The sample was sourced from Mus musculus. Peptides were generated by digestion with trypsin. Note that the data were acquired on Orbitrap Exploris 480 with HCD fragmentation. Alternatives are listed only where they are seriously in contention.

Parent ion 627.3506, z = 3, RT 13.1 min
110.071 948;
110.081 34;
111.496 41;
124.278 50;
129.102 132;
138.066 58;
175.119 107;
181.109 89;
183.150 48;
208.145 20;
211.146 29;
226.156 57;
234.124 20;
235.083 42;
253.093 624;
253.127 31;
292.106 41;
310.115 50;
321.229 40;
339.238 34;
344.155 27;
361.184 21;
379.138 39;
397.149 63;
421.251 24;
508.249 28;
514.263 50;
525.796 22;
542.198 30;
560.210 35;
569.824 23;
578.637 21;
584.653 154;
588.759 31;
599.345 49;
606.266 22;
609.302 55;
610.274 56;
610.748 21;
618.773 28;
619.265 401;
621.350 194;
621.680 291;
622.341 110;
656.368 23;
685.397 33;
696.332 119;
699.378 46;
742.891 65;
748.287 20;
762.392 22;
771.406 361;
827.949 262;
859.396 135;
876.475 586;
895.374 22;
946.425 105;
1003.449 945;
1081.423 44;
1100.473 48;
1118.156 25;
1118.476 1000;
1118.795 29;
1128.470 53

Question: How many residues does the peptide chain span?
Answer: The peptide has 18 residues.

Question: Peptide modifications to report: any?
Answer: Yes. To report: deamidation on Q11.

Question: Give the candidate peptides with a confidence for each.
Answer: KPLGSSTAAPQ(+0.98)RPIATQR
Conf.: 95%

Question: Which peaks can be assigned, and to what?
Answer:
- y1, 175.12
- b2-H2O, 208.15
- b2, 226.16
- b3-H2O, 321.23
- b3, 339.24
- y7(2+), 421.25
- y9-NH3(2+), 525.80
- y10(2+), 569.82
- y17(3+), 584.65
- p-H2O(3+), 621.35
- p-NH3(3+), 621.68
- y6, 685.40
- y13(2+), 699.38
- y14(2+), 742.89
- y15-H2O(2+), 762.39
- y15(2+), 771.41
- y16(2+), 827.95
- y17(2+), 876.48